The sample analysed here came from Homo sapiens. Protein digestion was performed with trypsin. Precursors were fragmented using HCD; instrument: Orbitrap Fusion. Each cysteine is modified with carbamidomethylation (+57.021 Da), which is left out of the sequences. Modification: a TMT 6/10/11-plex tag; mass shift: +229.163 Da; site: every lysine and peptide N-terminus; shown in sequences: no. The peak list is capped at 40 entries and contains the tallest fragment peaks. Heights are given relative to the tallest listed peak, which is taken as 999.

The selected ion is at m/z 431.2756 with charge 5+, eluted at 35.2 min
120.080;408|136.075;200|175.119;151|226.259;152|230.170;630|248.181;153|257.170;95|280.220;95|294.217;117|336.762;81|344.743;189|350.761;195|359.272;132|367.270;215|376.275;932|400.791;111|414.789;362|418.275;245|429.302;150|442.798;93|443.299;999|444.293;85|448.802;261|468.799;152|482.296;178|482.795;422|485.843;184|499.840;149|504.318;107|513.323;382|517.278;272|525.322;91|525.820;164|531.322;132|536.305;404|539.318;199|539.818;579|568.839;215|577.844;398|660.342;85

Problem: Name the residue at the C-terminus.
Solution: Residue: lysine (K).

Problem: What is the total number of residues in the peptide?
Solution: 10 residues long.

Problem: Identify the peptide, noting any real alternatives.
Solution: KIQGIEEYKK 99%

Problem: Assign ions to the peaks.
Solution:
imm(Y)	136.075
whole tag	230.170
b1²⁺	294.217
b2²⁺	350.761
y2²⁺	367.270
y1	376.275
b3²⁺	414.789
b4²⁺	443.299
y3²⁺	448.802
b5²⁺	499.840
y4-H2O²⁺	504.318
y4²⁺	513.323
y5-H2O²⁺	568.839
y5²⁺	577.844

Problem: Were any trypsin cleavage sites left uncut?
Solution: The count is 2, after K1 and K9.